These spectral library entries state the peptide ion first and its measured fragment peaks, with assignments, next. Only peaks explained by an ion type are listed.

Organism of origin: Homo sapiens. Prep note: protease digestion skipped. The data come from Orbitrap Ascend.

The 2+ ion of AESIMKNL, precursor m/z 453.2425
114.092	11 (y1-H2O)
132.102	12 (y1)
173.092	100 (a2)
201.087	41 (b2)
246.145	9 (y2)
270.109	10 (b3-H2O)
288.120	19 (b3)
374.240	30 (y3)
460.259	17 (int(SIMK))
488.254	17 (y4-NH3)
505.280	50 (y4)
688.368	15 (y6-NH3)
705.398	91 (y6)
774.386	19 (b7)
834.441	15 (y7)
Certainty: firm, 99%